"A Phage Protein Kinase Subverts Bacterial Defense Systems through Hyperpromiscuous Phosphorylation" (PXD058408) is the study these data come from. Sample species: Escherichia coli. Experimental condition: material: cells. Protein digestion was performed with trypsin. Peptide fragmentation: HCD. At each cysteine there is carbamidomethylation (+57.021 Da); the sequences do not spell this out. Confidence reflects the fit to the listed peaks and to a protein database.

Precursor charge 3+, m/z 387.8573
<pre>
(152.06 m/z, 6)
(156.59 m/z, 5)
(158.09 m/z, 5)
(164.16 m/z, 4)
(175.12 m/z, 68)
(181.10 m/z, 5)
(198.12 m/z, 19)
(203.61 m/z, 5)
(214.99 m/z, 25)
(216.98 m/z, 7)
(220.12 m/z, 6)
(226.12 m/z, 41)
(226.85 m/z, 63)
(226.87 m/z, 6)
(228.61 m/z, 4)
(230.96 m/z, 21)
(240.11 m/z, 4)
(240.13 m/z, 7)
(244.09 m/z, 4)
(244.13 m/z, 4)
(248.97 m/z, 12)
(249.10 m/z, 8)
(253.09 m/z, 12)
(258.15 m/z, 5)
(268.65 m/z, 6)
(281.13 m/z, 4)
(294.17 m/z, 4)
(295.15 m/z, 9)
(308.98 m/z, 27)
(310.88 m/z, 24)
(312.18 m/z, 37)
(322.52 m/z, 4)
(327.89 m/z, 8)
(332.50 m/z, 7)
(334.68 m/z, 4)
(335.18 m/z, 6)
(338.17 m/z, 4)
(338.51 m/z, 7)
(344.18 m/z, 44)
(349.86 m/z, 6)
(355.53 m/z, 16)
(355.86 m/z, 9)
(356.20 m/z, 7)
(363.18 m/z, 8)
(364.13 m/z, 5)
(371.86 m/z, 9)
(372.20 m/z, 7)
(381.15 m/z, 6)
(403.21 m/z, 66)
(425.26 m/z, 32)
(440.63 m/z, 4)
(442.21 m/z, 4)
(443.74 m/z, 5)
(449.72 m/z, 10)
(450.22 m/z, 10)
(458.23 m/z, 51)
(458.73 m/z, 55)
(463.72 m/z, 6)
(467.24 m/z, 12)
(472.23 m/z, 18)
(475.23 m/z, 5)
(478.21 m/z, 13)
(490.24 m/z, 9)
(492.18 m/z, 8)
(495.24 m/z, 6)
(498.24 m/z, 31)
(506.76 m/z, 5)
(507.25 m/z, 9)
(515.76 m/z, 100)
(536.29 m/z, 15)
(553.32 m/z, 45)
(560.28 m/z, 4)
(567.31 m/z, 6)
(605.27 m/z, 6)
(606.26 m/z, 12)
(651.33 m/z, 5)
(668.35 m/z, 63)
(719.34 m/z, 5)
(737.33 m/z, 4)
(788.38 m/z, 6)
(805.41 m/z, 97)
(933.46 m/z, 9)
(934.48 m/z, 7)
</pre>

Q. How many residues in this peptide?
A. It has 9 residues.

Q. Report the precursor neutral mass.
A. The neutral mass is 1160.550 Da, from (m/z − 1.00728) × 3.

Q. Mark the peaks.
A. 175.12 is y1 +R, 312.18 is y2 +H, 156.59 is y2^2, 425.26 is y3 +L, 553.32 is y4 +Q, 668.35 is y5 +D, 334.68 is y5^2, 805.41 is y6 +H, 403.21 is y6^2, 933.46 is y7 +Q, 467.24 is y7^2, 515.76 is y8^2 +P, 344.18 is y8^3, 158.09 is y1-17, 295.15 is y2-17, 536.29 is y4-17, 268.65 is y4-17^2, 788.38 is y6-17, 458.23 is y7-18^2, 458.73 is y7-17^2, 506.76 is y8-18^2, 507.25 is y8-17^2, 198.12 is internal PQ-28, 226.12 is internal PQ, 244.09 is internal DQ, 253.09 is internal HD, 381.15 is internal QHD, 606.26 is internal PQHDQ, 719.34 is internal PQHDQL

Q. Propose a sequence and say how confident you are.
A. MPQHDQLHR (high)